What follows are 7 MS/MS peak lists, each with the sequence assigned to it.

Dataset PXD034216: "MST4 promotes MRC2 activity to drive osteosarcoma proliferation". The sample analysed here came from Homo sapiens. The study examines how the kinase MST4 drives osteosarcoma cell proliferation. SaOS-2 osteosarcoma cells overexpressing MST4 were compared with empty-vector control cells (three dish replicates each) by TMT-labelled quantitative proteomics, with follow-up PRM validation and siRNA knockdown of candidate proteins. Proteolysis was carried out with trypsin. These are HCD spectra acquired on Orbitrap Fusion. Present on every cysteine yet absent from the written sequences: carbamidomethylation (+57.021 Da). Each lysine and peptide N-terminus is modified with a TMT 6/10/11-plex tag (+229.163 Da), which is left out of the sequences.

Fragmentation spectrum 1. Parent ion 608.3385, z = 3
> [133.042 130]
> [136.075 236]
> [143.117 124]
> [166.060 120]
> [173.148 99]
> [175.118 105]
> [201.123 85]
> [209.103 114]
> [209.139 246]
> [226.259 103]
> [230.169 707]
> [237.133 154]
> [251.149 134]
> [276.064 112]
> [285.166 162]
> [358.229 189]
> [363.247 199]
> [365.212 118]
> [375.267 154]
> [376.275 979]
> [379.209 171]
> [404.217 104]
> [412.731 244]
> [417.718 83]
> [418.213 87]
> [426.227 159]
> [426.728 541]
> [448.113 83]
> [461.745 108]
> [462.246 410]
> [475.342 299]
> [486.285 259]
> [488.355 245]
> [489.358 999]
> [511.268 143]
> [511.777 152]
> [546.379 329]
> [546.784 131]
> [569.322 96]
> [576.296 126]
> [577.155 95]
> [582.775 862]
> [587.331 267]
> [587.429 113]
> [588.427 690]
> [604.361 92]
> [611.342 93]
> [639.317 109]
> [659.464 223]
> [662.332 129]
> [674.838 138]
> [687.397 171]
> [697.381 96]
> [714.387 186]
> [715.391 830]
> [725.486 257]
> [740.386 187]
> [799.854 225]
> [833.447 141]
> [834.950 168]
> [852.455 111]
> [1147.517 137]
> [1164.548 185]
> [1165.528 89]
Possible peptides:
1. NRQEYEDIAVK	99%
Peak annotations: 376.28 = y1 +K, 475.34 = y2 +V, 546.38 = y3 +A, 659.46 = y4 +I, 379.21 = b4++, 1164.55 = b7 +YED, 582.78 = b7++, 639.32 = b8++ +I, 674.84 = b9++ +A, 611.34 = b3-NH3, 740.39 = b4-NH3, 1147.52 = b7-NH3, 136.08 = imm. Y, 230.17 = whole tag

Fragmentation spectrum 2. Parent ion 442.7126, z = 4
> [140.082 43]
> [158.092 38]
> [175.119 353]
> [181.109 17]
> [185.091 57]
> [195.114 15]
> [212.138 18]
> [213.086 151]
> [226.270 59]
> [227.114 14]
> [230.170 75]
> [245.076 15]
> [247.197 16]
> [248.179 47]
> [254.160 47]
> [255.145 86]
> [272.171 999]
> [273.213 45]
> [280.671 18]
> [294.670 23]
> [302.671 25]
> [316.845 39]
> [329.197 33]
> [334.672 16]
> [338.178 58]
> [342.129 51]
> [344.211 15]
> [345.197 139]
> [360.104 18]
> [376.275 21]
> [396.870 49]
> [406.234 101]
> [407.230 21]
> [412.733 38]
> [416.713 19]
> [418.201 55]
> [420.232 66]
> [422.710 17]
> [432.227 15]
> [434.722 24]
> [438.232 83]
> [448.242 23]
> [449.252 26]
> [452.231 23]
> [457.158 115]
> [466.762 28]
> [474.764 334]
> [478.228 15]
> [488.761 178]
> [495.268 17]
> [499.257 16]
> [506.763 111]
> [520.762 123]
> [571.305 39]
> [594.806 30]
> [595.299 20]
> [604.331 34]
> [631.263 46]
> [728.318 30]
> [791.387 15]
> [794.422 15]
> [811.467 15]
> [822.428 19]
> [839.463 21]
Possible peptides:
1. DSRPM(ox)AHPDEDPR	99%
Peak annotations: 175.12 = y1 +R, 272.17 = y2 +P, 631.26 = y5 +DED, 728.32 = y6 +P, 345.20 = b1 +D, 432.23 = b2 +S, 294.67 = b3++ +R, 416.71 = b5++ +PM(ox), 452.23 = b6++ +A, 520.76 = b7++ +H, 418.20 = b9+++ +PD, 158.09 = y1-NH3, 254.16 = y2-H2O, 255.15 = y2-NH3, 571.31 = b3-NH3, 185.09 = int. PD-CO, 213.09 = int. PD, 245.08 = int. DE, 342.13 = int. PDE, 360.10 = int. DED, 457.16 = int. PDED, 230.17 = whole tag

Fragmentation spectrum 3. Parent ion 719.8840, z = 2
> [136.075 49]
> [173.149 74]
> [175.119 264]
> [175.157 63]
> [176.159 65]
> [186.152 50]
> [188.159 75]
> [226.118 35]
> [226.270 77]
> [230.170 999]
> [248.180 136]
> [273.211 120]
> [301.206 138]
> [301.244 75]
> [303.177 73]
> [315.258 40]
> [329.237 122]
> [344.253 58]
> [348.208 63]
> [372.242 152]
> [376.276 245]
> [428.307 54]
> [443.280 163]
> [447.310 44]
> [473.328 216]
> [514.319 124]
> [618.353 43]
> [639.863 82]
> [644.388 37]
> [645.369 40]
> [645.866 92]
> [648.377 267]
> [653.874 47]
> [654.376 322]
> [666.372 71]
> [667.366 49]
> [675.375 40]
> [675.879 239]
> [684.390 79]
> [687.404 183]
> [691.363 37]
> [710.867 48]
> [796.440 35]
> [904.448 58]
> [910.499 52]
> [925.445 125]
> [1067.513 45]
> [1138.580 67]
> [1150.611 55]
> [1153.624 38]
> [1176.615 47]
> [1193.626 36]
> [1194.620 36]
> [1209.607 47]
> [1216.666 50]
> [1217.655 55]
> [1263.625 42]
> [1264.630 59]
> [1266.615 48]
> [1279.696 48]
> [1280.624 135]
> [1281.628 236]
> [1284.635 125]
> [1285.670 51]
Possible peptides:
1. AAAAPAGGNPEQR	99%
Peak annotations: 175.12 = y1 +R, 303.18 = y2 +Q, 925.45 = y9, 1067.51 = y11 +AA, 1138.58 = y12 +A, 301.21 = b1 +A, 372.24 = b2 +A, 443.28 = b3 +A, 514.32 = b4 +A, 796.44 = b8, 910.50 = b9 +N, 1264.63 = b12 +PEQ, 273.21 = a1, 344.25 = a2, 710.87 = p-H2O++, 226.12 = int. PAG, 230.17 = whole tag

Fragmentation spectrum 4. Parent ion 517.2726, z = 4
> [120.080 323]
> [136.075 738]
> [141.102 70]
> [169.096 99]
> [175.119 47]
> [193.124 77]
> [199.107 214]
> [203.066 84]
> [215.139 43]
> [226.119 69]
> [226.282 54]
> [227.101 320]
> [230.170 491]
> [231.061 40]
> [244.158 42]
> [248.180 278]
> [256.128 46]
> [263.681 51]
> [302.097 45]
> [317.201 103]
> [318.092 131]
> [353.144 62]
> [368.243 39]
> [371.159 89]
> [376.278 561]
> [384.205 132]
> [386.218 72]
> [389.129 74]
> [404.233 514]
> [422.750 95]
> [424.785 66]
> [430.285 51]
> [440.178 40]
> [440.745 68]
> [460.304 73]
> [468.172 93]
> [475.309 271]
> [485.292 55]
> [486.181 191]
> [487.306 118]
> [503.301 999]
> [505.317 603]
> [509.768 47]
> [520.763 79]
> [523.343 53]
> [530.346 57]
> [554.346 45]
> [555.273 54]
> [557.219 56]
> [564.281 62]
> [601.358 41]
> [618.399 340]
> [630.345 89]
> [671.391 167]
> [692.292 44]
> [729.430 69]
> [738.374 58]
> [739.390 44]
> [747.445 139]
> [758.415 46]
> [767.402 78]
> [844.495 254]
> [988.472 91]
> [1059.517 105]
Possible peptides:
1. SSVPASDDAYPEIEK	99%
Peak annotations: 376.28 = y1 +K, 505.32 = y2 +E, 618.40 = y3 +I, 747.45 = y4 +E, 844.50 = y5 +P, 422.75 = y5++, 317.20 = b1 +S, 404.23 = b2 +S, 503.30 = b3 +V, 671.39 = b5 +PA, 758.42 = b6 +S, 988.47 = b8 +DD, 1059.52 = b9 +A, 487.31 = y2-H2O, 244.16 = y2-H2O++, 729.43 = y4-H2O, 386.22 = b2-H2O, 485.29 = b3-H2O, 475.31 = a3, 141.10 = int. PA-CO, 169.10 = int. PA, 199.11 = int. PE-CO, 203.07 = int. SD, 227.10 = int. PE, 231.06 = int. DD, 256.13 = int. PAS, 302.10 = int. DDA, 318.09 = int. SDD, 389.13 = int. ASDD, 486.18 = int. PASDD, 557.22 = int. PASDDA, 136.08 = imm. Y, 230.17 = whole tag

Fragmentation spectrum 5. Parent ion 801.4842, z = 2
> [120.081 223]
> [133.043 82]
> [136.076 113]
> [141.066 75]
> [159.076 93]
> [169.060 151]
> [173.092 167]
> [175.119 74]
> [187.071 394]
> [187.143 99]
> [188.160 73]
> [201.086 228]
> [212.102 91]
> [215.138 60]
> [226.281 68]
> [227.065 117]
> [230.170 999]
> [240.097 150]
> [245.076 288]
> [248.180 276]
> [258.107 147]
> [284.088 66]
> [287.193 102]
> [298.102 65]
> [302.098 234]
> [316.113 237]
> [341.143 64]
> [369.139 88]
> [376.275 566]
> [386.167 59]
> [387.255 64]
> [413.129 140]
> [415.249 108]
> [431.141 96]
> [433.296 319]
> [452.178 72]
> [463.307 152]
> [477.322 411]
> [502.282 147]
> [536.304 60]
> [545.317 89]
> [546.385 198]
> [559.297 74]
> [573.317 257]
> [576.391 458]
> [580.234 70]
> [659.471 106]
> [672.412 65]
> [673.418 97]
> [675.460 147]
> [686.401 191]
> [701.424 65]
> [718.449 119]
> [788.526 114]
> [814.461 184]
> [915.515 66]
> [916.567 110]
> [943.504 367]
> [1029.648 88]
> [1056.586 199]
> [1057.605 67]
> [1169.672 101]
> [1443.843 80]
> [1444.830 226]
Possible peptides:
1. GQSALQEILGK	99%
Peak annotations: 376.28 = y1 +K, 433.30 = y2 +G, 546.39 = y3 +L, 659.47 = y4 +I, 916.57 = y6 +QE, 1029.65 = y7 +L, 287.19 = b1 +G, 415.25 = b2 +Q, 502.28 = b3 +S, 573.32 = b4 +A, 686.40 = b5 +L, 814.46 = b6 +Q, 943.50 = b7 +E, 1056.59 = b8 +I, 1169.67 = b9 +L, 387.26 = a2, 230.17 = whole tag

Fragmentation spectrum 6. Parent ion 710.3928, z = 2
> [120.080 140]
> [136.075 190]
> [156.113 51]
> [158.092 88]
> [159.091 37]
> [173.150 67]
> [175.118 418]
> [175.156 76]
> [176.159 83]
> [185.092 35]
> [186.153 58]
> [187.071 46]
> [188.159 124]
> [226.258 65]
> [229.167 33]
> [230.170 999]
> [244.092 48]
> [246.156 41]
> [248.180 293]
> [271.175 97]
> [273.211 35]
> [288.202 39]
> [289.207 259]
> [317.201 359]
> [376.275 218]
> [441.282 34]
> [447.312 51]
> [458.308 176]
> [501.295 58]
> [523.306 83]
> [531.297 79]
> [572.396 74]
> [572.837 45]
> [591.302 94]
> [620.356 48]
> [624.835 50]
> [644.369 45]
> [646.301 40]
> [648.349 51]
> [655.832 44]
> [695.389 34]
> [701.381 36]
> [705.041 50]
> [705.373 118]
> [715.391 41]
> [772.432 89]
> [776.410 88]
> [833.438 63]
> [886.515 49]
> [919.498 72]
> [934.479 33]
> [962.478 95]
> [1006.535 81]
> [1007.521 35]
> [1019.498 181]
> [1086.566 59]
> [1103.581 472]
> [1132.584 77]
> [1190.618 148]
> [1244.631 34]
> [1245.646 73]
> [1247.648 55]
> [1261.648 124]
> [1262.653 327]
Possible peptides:
1. SPSFGAGEGLLR	99%
Peak annotations: 175.12 = y1 +R, 288.20 = y2 +L, 458.31 = y4 +GL, 644.37 = y6 +GE, 772.43 = y8 +GA, 919.50 = y9 +F, 1006.54 = y10 +S, 1103.58 = y11 +P, 317.20 = b1 +S, 501.30 = b3 +PS, 648.35 = b4 +F, 705.37 = b5 +G, 776.41 = b6 +A, 833.44 = b7 +G, 962.48 = b8 +E, 1019.50 = b9 +G, 1132.58 = b10 +L, 1245.65 = b11 +L, 158.09 = y1-NH3, 271.18 = y2-NH3, 441.28 = y4-NH3, 1086.57 = y11-NH3, 289.21 = a1, 620.36 = a4, 934.48 = a8, 701.38 = p-H2O++, 185.09 = int. PS, 187.07 = int. GE, 244.09 = int. GEG, 120.08 = imm. F, 230.17 = whole tag

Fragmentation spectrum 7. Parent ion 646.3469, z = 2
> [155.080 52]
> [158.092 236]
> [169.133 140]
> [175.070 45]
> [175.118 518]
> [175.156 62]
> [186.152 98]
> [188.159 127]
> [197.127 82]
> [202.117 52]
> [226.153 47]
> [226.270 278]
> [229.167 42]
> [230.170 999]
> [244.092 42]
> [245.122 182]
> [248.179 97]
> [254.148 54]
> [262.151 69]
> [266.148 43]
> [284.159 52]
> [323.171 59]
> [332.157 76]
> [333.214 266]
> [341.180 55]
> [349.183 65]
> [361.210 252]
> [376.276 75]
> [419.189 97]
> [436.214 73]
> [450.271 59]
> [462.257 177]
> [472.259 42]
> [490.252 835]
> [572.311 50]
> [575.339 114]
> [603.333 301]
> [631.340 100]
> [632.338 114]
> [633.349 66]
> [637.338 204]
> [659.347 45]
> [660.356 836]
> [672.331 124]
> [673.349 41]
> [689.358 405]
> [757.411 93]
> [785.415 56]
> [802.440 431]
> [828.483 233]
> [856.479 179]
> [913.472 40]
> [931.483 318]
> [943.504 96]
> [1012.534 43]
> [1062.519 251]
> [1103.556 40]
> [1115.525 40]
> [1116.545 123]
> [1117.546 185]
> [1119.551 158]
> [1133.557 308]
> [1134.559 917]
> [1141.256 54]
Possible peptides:
1. MEIGPVSSSR	99%
Peak annotations: 175.12 = y1 +R, 262.15 = y2 +S, 349.18 = y3 +S, 436.21 = y4 +S, 632.34 = y6 +PV, 689.36 = y7 +G, 802.44 = y8 +I, 931.48 = y9 +E, 361.21 = b1 +M, 490.25 = b2 +E, 603.33 = b3 +I, 660.36 = b4 +G, 757.41 = b5 +P, 856.48 = b6 +V, 943.50 = b7 +S, 158.09 = y1-NH3, 245.12 = y2-NH3, 332.16 = y3-NH3, 419.19 = y4-NH3, 672.33 = y7-NH3, 785.42 = y8-NH3, 913.47 = y9-H2O, 1012.53 = b8-H2O, 333.21 = a1, 462.26 = a2, 575.34 = a3, 828.48 = a6, 637.34 = p-H2O++, 155.08 = int. GP, 169.13 = int. PV-CO, 175.07 = int. SS, 197.13 = int. PV, 254.15 = int. GPV, 266.15 = int. PVS-H2O, 284.16 = int. PVS, 341.18 = int. GPVS, 230.17 = whole tag